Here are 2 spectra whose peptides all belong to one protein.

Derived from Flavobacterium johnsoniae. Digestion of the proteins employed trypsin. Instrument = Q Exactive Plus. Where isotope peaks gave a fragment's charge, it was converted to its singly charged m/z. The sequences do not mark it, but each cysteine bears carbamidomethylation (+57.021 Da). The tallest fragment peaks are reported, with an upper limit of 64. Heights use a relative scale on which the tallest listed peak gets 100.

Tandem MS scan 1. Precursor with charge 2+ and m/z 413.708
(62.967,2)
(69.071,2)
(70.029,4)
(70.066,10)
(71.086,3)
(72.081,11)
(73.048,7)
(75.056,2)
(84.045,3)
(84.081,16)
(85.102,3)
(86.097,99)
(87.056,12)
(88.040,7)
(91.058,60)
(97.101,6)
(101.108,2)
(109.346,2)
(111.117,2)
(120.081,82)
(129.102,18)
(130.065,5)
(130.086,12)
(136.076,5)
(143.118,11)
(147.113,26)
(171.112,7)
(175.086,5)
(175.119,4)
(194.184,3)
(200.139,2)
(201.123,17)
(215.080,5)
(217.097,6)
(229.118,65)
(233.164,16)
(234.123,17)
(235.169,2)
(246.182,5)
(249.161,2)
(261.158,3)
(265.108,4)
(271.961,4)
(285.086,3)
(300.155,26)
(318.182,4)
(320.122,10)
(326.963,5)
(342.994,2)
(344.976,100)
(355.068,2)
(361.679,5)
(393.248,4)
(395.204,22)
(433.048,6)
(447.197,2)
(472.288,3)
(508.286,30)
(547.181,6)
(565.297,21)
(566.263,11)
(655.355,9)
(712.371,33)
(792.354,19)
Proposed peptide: NFGDFVK
Match confidence: 0.99
Ions assigned: 72.081 = imm(V), 84.081 = imm(K-NH3), 87.056 = a1, 88.040 = imm(D), 101.108 = imm(K), 120.081 = imm(F), 129.102 = y1-H2O, 130.086 = y1-NH3, 147.113 = y1, 234.123 = a2, 246.182 = y2, 320.122 = internal FGD, 393.248 = y3, 508.286 = y4, 565.297 = y5, 712.371 = y6

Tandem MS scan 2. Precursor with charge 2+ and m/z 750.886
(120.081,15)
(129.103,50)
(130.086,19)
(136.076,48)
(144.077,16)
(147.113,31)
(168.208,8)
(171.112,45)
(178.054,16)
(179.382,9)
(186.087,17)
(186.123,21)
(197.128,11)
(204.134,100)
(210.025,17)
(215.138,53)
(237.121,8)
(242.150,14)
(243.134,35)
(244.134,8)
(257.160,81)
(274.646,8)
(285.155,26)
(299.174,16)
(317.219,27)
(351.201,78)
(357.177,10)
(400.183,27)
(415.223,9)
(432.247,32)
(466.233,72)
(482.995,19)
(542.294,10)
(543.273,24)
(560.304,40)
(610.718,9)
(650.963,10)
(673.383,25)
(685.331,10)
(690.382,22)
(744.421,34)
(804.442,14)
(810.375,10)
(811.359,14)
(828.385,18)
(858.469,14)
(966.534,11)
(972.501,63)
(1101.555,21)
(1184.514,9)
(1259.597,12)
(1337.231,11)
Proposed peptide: LGAGTENNAIQDLGK
Match confidence: 0.99
Ions assigned: 129.103 = y1-H2O, 130.086 = y1-NH3, 147.113 = y1, 171.112 = b2, 186.087 = internal NA, 186.123 = y2-H2O, 204.134 = y2, 242.150 = b3, 299.174 = b4, 317.219 = y3, 357.177 = internal IQD, 415.223 = y4-NH3, 432.247 = y4, 542.294 = y5-H2O, 543.273 = y5-NH3, 560.304 = y5, 673.383 = y6, 685.331 = y14-H2O^2+, 744.421 = y7, 810.375 = b9-H2O, 811.359 = b9-NH3, 828.385 = b9, 858.469 = y8, 972.501 = y9, 1101.555 = y10

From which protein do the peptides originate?
DUF4836 family protein (SAMN05444388_108131, A0A1M5RH16).

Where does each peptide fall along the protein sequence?
LGAGTENNAIQDLGK (109-123), NFGDFVK (313-319).

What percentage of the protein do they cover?
22 of 626 residues, which is 4%.